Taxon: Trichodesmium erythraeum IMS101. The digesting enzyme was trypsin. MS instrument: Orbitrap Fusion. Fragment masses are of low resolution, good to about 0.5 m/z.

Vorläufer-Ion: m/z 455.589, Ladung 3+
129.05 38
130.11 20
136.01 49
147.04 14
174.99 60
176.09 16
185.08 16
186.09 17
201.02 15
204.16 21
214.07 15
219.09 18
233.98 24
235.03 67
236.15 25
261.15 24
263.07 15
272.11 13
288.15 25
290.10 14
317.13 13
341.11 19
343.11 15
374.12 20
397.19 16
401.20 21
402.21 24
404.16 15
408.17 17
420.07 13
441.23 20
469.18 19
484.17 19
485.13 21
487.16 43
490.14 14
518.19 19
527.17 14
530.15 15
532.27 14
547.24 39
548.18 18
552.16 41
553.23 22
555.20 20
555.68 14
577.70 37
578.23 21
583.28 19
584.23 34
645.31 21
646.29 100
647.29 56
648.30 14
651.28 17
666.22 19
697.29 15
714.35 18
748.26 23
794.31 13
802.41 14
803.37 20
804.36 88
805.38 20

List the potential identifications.
KSGTIINVGSFGGK
Assignment confidence: near certain

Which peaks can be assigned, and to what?
129.05 → y1-H2O
147.04 → y1
186.09 → y2-H2O
204.16 → y2
261.15 → y3
374.12 → b4
408.17 → y4
487.16 → b5
547.24 → y11++
552.16 → y6
583.28 → b6-NH3
651.28 → y7
714.35 → b7

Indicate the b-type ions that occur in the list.
b4, b5 and b7.

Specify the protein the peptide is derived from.
Short-chain dehydrogenase/reductase SDR (Tery_3453, Q10YX9), residues 129 to 142.